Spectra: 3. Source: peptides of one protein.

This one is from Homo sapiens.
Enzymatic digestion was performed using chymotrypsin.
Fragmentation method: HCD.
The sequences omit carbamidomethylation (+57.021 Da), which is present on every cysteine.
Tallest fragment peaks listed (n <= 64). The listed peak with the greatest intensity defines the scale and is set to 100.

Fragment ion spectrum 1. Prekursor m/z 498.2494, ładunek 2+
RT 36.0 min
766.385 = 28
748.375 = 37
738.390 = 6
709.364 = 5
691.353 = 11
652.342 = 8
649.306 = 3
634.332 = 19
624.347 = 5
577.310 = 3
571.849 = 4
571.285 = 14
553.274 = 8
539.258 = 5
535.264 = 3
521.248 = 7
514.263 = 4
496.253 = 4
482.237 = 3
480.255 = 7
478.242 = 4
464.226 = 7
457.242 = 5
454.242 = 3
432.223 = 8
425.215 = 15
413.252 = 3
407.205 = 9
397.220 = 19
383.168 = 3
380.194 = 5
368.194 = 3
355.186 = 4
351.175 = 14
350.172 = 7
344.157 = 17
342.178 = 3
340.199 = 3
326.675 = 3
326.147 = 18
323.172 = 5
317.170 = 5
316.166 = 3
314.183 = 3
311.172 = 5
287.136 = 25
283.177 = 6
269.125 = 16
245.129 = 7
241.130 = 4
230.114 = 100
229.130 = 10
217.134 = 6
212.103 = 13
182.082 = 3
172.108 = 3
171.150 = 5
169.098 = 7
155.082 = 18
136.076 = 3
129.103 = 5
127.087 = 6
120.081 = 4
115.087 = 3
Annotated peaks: 230.114 y3, 748.375 b11-H2O, 766.385 b11, 287.136 y4, 397.220 a6, 634.332 b9-H2O, 155.082 int GP, 326.147 b5, 344.157 y5, 269.125 b4, 425.215 b6, 571.285 y8, 212.103 b3, 691.353 b10-H2O, 407.205 b6-H2O, 652.342 b9, 464.226 b7-H2O, 521.248 b8-H2O, 127.087 int GP-CO, 738.390 a11, 709.364 b10, 311.172 int PGGV, 624.347 a9, 457.242 y6, 539.258 b8, 514.263 y7, 241.130 a4, 454.242 a7, 368.194 int PGGVG, 482.237 b7
Ranking: {"GGPGGVGGLGGPGG": "very strong"}

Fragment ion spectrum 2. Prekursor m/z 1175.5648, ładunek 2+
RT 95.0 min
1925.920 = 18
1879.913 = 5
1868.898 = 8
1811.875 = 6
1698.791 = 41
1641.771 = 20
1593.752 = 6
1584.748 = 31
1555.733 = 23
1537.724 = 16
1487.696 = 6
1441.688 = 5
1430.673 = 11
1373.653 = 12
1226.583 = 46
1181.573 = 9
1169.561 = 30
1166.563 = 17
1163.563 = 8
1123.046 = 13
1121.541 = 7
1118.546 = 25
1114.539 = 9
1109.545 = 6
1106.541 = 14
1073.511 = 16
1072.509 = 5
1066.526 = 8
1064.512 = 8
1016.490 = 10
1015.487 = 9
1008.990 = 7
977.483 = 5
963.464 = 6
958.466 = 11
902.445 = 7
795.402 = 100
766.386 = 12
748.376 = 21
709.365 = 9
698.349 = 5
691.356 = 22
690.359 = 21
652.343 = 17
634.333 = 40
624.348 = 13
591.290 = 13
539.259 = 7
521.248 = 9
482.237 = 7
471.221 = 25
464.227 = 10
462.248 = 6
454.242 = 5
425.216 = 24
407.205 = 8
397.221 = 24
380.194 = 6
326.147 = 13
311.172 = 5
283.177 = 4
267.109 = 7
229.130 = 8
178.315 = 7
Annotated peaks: 795.402 y8, 1226.583 y13, 1698.791 y19, 634.333 b9-H2O, 1584.748 y17, 1169.561 y12, 1118.546 y26^2, 471.221 y4, 425.216 b6, 397.221 a6, 1555.733 b20, 691.356 b10-H2O, 748.376 b11-H2O, 1641.771 y18, 1925.920 y22, 1166.563 precursor-H2O^2, 652.343 b9, 1073.511 b26^2, 1537.724 b20-H2O, 1106.541 b15-H2O, 624.348 a9, 591.290 int PGGIHE, 326.147 b5, 1123.046 b27^2, 766.386 b11, 1373.653 y14, 958.466 y9, 1430.673 y15, 464.227 b7-H2O, 1016.490 y10+i, 1015.487 y10, 521.248 b8-H2O, 1181.573 b16, 709.365 b10, 1064.512 b26-H2O^2, 407.205 b6-H2O, 1163.563 b16-H2O, 1868.898 y21, 267.109 int HE, 1008.990 b25^2, 902.445 b13-H2O, 539.259 b8, 482.237 b7, 963.464 y22^2, 380.194 int IHE, 1109.545 y26-H2O^2, 1811.875 y20, 1487.696 y16, 462.248 int PGGIH, 977.483 b14, 311.172 int PGGV, 698.349 y7, 1879.913 b24, 454.242 a7, 1072.509 y11
Ranking: {"GGPGGVGGLGGPGGFGPGGYPGGIHEVS": "very strong"}

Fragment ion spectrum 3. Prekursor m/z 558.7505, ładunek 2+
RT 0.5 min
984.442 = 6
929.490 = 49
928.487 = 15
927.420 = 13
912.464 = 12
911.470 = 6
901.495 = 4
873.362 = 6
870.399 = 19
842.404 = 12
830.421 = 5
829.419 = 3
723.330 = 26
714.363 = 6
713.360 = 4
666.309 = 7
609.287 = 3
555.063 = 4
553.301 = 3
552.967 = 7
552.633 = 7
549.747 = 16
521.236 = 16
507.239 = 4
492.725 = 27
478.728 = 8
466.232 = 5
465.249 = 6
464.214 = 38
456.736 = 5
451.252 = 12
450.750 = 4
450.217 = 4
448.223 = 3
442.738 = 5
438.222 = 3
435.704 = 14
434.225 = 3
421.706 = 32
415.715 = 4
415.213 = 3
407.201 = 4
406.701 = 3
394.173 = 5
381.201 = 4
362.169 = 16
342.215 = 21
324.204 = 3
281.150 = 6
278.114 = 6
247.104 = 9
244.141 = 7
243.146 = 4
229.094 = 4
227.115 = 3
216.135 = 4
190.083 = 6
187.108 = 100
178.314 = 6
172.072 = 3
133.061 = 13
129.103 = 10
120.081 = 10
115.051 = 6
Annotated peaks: 464.214 b11^2, 492.725 b12^2, 723.330 b9, 870.399 b10, 362.169 b9^2, 549.747 precursor-H2O^2, 521.236 b13^2, 435.704 b10^2, 927.420 b11, 133.061 y2, 842.404 a10, 120.081 imm. F, 247.104 y4, 666.309 b8, 244.141 b2, 115.051 y2-H2O, 984.442 b12, 190.083 y3, 873.362 y12, 394.173 y5, 229.094 y4-H2O, 381.201 b3, 438.222 b4, 227.115 b2-NH3, 609.287 b7, 172.072 y3-H2O
Ranking: {"SRHGGGGGGFGGGG": "very strong"}

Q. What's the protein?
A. Keratin, type II cytoskeletal 2 epidermal (KRT2, P35908).

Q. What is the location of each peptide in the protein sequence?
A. SRHGGGGGGFGGGG (44-57), GGPGGVGGLGGPGG (127-140), GGPGGVGGLGGPGGFGPGGYPGGIHEVS (127-154).

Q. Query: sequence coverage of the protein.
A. The sequence coverage is 42 of 639 residues, equal to 7%.